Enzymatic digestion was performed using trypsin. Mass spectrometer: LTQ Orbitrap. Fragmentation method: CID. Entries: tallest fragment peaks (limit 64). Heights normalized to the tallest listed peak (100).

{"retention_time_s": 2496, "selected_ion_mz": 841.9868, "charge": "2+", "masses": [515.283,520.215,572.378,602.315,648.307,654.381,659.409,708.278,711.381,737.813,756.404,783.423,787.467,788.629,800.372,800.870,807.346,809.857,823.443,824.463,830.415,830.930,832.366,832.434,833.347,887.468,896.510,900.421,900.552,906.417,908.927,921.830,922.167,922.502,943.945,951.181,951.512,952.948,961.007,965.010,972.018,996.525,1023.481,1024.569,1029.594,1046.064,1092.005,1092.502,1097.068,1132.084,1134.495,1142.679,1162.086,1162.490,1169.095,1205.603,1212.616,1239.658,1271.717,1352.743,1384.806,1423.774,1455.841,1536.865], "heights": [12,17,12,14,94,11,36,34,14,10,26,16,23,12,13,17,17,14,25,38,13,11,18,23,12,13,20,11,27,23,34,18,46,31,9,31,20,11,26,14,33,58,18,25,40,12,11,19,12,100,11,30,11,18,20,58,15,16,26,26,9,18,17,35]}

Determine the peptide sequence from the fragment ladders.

Precursor at m/z 841.9868 and 2+, hence neutral mass 1681.959 Da.

y series (read from the C-terminus; start 19.018, water plus a proton):
y 572.378: +553.360 = unidentified residues
y 659.409: +87.031 = S
y 787.467: +128.058 = Q
y 900.552: +113.085 = L/I
y 1029.594: +129.042 = E
y 1142.679: +113.085 = L/I
y 1271.717: +129.038 = E
y 1384.806: +113.089 = L/I
y 1455.841: +71.035 = A
MH+ exceeds the last y ion by 227.13, corresponding to a gap that fits A + R, or L/I + N, or Q + V (order open)

With a proton (1.007) as the starting point, the b ladder from the N-terminus reads:
b 654.381: +653.374 = unidentified residues
b 783.423: +129.042 = E
b 896.510: +113.087 = L/I
b 1024.569: +128.059 = Q
b 1239.658: +215.089 = a gap that fits N + T, or Q + S (order open)
b 1352.743: +113.085 = L/I
b 1423.774: +71.031 = A
b 1536.865: +113.091 = L/I
Whole peptide (MH+, less water) minus the last b ion: 128.09 = K

From b 1239.658, y 572.378 and the neutral mass: 128.06 = Q

Together the steps give [gap 227.13]ALELELQSQLALK, with each open stretch written as its mass. Read L as L or I.

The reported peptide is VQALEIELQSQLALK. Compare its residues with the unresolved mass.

- VQ: calculated 227.127, observed 227.13
The whole peptide comes to 1681.961 Da, against 1681.959 measured.

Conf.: very high
Ions assigned:
  1029.594 y9
  659.409 y6
  1536.865 b14
  1142.679 y10
  900.552 y8
  1352.743 b12
  1271.717 y11
  1024.569 b9
  787.467 y7
  896.510 b8
  1423.774 b13
  1455.841 y13
  783.423 b7
  1239.658 b11
  572.378 y5
  654.381 b6
  1384.806 y12